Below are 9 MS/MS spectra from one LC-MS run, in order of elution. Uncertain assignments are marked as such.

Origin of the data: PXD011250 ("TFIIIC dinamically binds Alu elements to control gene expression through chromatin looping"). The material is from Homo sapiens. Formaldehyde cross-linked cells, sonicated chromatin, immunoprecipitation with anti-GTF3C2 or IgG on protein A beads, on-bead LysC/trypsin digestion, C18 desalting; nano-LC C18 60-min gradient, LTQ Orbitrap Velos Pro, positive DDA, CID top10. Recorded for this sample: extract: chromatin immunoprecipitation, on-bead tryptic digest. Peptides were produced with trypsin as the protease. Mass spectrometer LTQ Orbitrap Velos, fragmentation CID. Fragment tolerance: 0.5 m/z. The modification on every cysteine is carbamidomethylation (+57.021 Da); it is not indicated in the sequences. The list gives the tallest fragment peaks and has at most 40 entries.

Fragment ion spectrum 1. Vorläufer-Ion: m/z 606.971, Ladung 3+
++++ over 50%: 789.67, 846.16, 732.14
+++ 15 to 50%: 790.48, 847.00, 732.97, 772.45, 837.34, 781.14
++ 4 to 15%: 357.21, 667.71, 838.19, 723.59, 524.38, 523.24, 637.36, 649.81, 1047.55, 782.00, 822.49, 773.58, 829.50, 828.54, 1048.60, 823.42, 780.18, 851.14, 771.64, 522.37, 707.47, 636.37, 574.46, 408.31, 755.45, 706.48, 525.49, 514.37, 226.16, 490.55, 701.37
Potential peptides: {"KLN(deam)ESQAPKADNNFNK": "highly likely", "KLNESQ(deam)APKADNNFNK": "less likely"}
The peaks do not settle the modification site.
Elemental formula: C77H123N23O28
Observed mass: 1817.891 Da
Order not shown by the fragments: S5-Q6, P8-K9, A10-D11, F14-K16
Assignments, taking the likeliest candidate: 408.31 y3 | 522.37 y4 | 636.37 y5 | 822.49 y7 | 1047.55 y9 | 524.38 y9^2 | 667.71 y12^2 | 732.14 y13^2 | 789.67 y14^2 | 846.16 y15^2 | 357.21 b3 | 701.37 b6 | 772.45 b7 | 706.48 b13^2 | 755.45 b7-NH3 | 773.58 b7+i

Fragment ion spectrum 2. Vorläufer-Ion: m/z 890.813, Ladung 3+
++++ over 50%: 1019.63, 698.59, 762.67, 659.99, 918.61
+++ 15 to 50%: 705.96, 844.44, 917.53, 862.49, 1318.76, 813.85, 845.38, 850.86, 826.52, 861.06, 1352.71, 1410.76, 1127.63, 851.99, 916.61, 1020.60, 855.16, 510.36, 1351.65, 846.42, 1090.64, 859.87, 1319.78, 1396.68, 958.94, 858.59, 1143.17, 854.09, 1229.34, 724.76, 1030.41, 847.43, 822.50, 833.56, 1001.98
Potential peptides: {"IVAERPGTNSTGPAPMAPPRAPGPLSK as its M+1 isotope": "less likely"}
Observed mass: 2669.417 Da (M+1 peak)
Assignments: 1019.63 y10 | 510.36 y10^2 | 1090.64 y11 | 1318.76 y13 | 659.99 y13^2 | 1229.34 y25^2 | 1351.65 b14 | 724.76 b15^2 | 1020.60 y10+i | 1319.78 y13+i

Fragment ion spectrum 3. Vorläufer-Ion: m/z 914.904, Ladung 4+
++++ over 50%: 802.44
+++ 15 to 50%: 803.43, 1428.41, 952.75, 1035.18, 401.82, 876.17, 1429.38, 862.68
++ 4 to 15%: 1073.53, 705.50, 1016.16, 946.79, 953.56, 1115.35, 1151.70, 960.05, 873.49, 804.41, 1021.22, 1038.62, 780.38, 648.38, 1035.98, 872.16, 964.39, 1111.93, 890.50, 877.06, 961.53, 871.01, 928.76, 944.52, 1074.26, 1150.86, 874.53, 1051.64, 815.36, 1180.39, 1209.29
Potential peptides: {"VGPADDGPAPSGEEEGEGGGEAGGKEPAADAAPGPSAAFR and a sodium ion in place of a proton (+21.982 Da), position not fixed by the fragments": "about even"}
Observed mass: 3655.587 Da
Assignments: 648.38 y6 | 705.50 y7 | 802.44 y8 | 401.82 y8^2 | 873.49 y9 | 944.52 y10 | 871.01 y19^2 | 1021.22 y23^2 | 960.05 y31^3 | 1016.16 y33^3 | 1035.18 y34^3 | 1073.53 y35^3 | 780.38 b9 | 964.39 b11 | 1051.64 b24^2 | 1115.35 b25^2 | 1428.41 b32^2 | 803.43 y8+i | 874.53 y9+i

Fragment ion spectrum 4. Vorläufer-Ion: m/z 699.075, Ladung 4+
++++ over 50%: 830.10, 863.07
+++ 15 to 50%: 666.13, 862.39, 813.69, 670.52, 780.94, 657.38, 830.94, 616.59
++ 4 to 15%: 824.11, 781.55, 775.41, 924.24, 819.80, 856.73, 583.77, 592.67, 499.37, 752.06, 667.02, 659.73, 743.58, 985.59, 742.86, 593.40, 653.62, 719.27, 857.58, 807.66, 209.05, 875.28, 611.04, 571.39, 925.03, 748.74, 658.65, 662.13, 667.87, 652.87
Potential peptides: {"AHFNAMFQPSS(ph)PTRRPGFSPTSHR": "more likely than not", "AHFNAMFQPS(ph)SPTRRPGFSPTSHR": "less likely", "AHFNAMFQPSSPTRRPGFS(ph)PTSHR": "less likely"}
The peaks do not settle the modification site.
Observed mass: 2792.271 Da
Assignments, taking the likeliest candidate: 985.59 y9 | 499.37 y13^3 | 924.24 y16^2 | 616.59 y16^3 | 752.06 y19^3 | 813.69 y21^3 | 209.05 b2 | 719.27 y19-H3PO4^3 | 830.10 y22-H3PO4^3

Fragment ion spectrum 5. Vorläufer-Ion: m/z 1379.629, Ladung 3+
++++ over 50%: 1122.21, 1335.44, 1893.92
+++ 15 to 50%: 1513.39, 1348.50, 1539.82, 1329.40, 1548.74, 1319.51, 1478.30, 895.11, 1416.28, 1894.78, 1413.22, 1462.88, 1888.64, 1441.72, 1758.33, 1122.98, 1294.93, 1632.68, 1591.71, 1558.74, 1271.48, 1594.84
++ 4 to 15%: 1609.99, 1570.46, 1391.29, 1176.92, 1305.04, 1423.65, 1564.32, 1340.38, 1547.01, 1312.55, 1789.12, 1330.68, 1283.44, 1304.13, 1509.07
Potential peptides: {"LGLGIDEDEVAAEEPN(deam)AAVPDEIPPLEGDEDASRMEEVD": "less likely", "LGLGIDEDEVAAEEPNAAVPDEIPPLEGDEDASR(cit)MEEVD": "less likely"}
The peaks do not settle the modification site.
Observed mass: 4135.865 Da
Assignments, taking the likeliest candidate: 1594.84 y14 | 895.11 y16^2 | 1122.21 y20^2 | 1348.50 y25^2 | 1413.22 y26^2 | 1513.39 y28^2 | 1548.74 y29^2 | 1312.55 b13 | 1441.72 b14 | 1758.33 b34^2 | 1888.64 b36^2 | 1539.82 y29-H2O^2 | 1423.65 b14-H2O

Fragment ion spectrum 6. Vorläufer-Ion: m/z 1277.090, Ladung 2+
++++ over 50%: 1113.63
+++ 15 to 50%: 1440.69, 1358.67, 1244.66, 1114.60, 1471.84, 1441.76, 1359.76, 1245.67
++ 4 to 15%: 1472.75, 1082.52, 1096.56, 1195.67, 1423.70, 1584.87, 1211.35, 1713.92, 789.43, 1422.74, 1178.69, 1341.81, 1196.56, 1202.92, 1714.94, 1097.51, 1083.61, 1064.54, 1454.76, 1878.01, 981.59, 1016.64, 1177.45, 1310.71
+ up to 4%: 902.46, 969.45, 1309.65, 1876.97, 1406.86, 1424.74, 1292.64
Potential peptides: {"DQQSAFYEILNMPNLNEEQRN": "almost certain"}
Elemental formula: C108H165N31O39S
Observed mass: 2552.165 Da
Termini: one end was not made by the enzyme
Order not shown by the fragments: D1-F6, N16-N21
Assignments: 789.43 y6 | 902.46 y7 | 1016.64 y8 | 1113.63 y9 | 1244.66 y10 | 1358.67 y11 | 1471.84 y12 | 1584.87 y13 | 1713.92 y14 | 1876.97 y15 | 969.45 b8 | 1082.52 b9 | 1195.67 b10 | 1309.65 b11 | 1440.69 b12 | 1096.56 y9-NH3 | 1341.81 y11-NH3 | 1454.76 y12-NH3 | 1064.54 b9-H2O | 1178.69 b10-NH3 | 1292.64 b11-NH3 | 1422.74 b12-H2O | 1423.70 b12-NH3 | 1083.61 b9+i | 1097.51 y9-NH3+i | 1114.60 y9+i | 1196.56 b10+i | 1245.67 y10+i | 1359.76 y11+i | 1424.74 b12-NH3+i | 1441.76 b12+i | 1472.75 y12+i | 1714.94 y14+i | 1878.01 y15+i

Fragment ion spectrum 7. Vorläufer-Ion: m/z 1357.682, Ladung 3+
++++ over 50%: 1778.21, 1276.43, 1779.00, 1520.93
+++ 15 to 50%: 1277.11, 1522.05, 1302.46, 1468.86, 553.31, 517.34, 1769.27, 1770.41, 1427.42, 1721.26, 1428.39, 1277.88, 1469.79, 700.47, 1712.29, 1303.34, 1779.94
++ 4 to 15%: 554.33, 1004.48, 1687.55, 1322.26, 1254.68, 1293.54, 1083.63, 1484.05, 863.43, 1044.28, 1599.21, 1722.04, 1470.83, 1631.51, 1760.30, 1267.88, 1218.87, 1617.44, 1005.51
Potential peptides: not identified
Observed mass: 4070.024 Da

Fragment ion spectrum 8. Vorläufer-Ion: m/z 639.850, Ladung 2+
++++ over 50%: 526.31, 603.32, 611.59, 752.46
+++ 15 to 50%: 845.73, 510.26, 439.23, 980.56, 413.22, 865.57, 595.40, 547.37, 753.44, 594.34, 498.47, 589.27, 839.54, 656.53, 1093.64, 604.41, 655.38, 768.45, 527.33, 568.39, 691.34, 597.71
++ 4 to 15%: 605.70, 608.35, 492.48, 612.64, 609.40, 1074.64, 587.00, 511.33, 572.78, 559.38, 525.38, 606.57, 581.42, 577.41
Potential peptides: {"LALDIEIATYR as its M+1 isotope": "highly likely"}
Elemental formula: C58H96N14O18
Observed mass: 1277.685 Da (M+1 peak)
Order not shown by the fragments: L1-A2, T9-R11
Assignments: 439.23 y3 | 510.26 y4 | 752.46 y6 | 865.57 y7 | 980.56 y8 | 1093.64 y9 | 547.37 y9^2 | 413.22 b4 | 526.31 b5 | 655.38 b6 | 768.45 b7 | 839.54 b8 | 511.33 y4+i | 527.33 b5+i | 753.44 y6+i

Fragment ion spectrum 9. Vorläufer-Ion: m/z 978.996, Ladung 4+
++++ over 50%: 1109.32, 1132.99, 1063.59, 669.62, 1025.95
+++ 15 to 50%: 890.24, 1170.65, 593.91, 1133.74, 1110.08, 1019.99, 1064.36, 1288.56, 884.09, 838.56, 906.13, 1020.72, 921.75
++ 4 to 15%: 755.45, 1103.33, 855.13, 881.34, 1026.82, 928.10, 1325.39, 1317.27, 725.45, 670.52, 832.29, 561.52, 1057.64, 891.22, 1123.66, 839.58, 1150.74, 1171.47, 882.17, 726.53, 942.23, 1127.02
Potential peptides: {"FGAQLAHIQALISGIEAQLGDVRADSERQN(deam)QEYQR": "less likely", "FGAQLAHIQALISGIEAQLGDVRADSERQ(deam)NQEYQR": "less likely", "FGAQLAHIQALISGIEAQLGDVRADSERQNQEYQ(deam)R": "less likely", "FGAQLAHIQALISGIEAQ(deam)LGDVRADSERQNQEYQR": "less likely"}
The peaks do not settle the modification site.
Observed mass: 3911.955 Da
Assignments, taking the likeliest candidate: 755.45 y19^3 | 855.13 y22^3 | 1063.59 y28^3 | 1109.32 y29^3 | 1170.65 y31^3 | 725.45 b7 | 1150.74 b11 | 1288.56 b25^2 | 1123.66 y19-H2O^2 | 1127.02 y30-H2O^3 | 838.56 b8 or y6 | 1025.95 y27^3 or b29^3 | 1132.99 y19^2 or y30^3